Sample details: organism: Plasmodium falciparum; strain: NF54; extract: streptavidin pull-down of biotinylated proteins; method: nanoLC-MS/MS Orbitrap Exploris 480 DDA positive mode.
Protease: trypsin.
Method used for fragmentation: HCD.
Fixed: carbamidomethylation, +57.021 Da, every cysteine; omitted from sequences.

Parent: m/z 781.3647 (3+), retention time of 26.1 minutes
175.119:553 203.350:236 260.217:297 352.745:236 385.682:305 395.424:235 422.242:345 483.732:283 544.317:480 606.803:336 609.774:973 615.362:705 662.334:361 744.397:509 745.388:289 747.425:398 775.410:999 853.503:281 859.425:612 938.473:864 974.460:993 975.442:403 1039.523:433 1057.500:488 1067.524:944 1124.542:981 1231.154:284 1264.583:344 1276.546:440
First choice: YRVENLYEGPM[Oxidation]DDEAANAIR (99%)
Elemental formula: C99H152N28O36S; Monoisotopic mass: 2341.0645 Da; Bonds covered: 11 of 19; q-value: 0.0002; Residues the ladder does not order: Y1-N5, P10-M11, A16-I19
What each peak is:
775.41,b6
974.46,y9
1124.54,b9
609.77,y11²⁺
1067.52,b8
938.47,b7
615.36,y6
859.43,y8
175.12,y1
744.40,y7
544.32,y5
1039.52,a8
662.33,b5